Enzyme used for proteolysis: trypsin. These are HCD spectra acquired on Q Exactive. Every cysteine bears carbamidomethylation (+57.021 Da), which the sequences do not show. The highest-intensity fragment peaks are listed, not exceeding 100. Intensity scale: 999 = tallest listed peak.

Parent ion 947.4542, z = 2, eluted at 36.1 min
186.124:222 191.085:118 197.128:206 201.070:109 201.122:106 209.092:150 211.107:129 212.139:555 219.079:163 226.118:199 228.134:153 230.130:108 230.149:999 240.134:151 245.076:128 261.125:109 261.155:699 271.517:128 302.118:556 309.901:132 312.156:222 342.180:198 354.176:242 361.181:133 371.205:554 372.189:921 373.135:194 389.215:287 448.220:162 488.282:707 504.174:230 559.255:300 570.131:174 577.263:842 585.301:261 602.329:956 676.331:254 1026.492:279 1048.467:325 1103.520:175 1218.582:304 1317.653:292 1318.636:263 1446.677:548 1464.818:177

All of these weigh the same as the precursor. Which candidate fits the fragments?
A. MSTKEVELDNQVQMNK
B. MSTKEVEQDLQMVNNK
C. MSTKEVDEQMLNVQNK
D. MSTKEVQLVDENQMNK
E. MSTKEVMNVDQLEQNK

Candidate C: MSTKEVDEQMLNVQNK. Series b and y, matched ions: 8 for A, 9 for B, 12 for C, 8 for D and 9 for E.

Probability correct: 99%
Identified fragments:
m/z 191.085: a2
m/z 201.070: b2-H2O
m/z 212.139: internal-TK-H2O
m/z 219.079: b2
m/z 228.134: internal-LN
m/z 230.149: internal-TK
m/z 245.076: internal-DE
m/z 261.155: y2
m/z 302.118: b3-H2O
m/z 371.205: y3-H2O
m/z 372.189: y3-NH3
m/z 373.135: internal-DEQ
m/z 389.215: y3
m/z 448.220: b4
m/z 488.282: y4
m/z 504.174: internal-DEQM
m/z 559.255: b5-H2O
m/z 577.263: b5
m/z 585.301: y5-NH3
m/z 602.329: y5
m/z 676.331: b6
m/z 1048.467: b9
m/z 1218.582: y10
m/z 1317.653: y11
m/z 1446.677: y12